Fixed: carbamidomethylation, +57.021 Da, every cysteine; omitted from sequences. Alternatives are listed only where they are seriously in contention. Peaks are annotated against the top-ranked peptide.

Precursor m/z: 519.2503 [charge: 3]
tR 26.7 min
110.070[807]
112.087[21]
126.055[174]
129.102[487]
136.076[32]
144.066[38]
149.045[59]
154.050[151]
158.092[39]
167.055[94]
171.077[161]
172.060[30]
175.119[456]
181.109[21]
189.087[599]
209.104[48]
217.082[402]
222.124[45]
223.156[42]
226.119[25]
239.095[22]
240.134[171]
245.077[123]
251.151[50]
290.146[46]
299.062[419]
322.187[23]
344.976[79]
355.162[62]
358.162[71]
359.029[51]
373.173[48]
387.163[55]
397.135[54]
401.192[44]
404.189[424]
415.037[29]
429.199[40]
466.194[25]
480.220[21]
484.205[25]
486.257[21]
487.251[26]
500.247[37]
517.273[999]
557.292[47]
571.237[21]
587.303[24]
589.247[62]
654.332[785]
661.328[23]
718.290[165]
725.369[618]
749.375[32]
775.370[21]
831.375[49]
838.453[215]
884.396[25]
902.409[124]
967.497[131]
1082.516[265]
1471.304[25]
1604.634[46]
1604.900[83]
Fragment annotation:
517.273 y4
110.070 imm H
654.332 y5
725.369 y6
189.087 a2
175.119 y1
404.189 y3
217.082 b2
1082.516 y9
838.453 y7
718.290 b6
967.497 y8
902.409 b8
245.077 int DE
358.162 int DEL
355.162 int EKD-H2O
589.247 b5
387.163 y3-NH3
251.151 int HL
831.375 b7
209.104 int AH
373.173 int EKD
290.146 y2
223.156 int HL-CO
429.199 int DELA
158.092 y1-NH3
500.247 y4-NH3
884.396 b8-H2O
661.328 y11-H2O^2
322.187 int LAH
571.237 b5-H2O
486.257 int KDEL
480.220 int HLND
181.109 int AH-CO
112.087 imm R-NH3
Likeliest peptide: SEEKDELAHLNDR - 0.99
PTMs: none
Share of listed intensity explained: 73%
Backbone bonds with an ion: 10 of 12
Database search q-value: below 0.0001
Organism: Schistosoma mansoni
Precursor neutral mass: 1554.729 Da
Residues whose order the peaks leave open: S1-E2, E3-K4

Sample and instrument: The sample derives from Schistosoma mansoni. The sample: material: esophageal fragment; time: adult, 45 days after mouse infection. Proteolysis was carried out with trypsin.